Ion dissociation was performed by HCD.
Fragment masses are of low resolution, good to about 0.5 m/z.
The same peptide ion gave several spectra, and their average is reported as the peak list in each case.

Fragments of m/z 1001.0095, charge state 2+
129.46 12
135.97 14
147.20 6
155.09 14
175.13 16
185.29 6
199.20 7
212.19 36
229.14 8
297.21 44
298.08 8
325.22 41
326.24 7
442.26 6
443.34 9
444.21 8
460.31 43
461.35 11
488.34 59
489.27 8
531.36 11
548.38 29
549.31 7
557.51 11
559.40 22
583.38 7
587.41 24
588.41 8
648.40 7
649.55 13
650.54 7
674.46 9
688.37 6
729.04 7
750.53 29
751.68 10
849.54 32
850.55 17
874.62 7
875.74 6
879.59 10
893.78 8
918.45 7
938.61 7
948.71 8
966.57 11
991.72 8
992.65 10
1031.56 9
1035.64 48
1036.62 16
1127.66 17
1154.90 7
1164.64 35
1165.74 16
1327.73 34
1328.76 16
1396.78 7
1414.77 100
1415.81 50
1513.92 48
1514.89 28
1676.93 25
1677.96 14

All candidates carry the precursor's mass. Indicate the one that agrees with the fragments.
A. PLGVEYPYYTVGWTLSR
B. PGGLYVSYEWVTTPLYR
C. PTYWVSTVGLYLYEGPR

B.

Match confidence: 99%
Fragment assignments:
ion	m/z
y1	175.13
y4	548.38
y5	649.55
y6	750.53
y7	849.54
y8	1035.64
y9	1164.64
y10	1327.73
y11	1414.77
y12	1513.92
y13	1676.93
b2	155.09
b3	212.19
b4	325.22
b5	488.34
b6	587.41
b7	674.46
b9	966.57
y4-NH3	531.36
y11-H2O	1396.78
a4	297.21
a5	460.31
a6	559.40
a9	938.61
immonium Y	135.97
b5 iso1	489.27
y4 iso1	549.31
b6 iso1	588.41
y5 iso1	650.54
y6 iso1	751.68
y7 iso1	850.55
y8 iso1	1036.62
y9 iso1	1165.74
y10 iso1	1328.76
y11 iso1	1415.81
y12 iso1	1514.89
y13 iso1	1677.96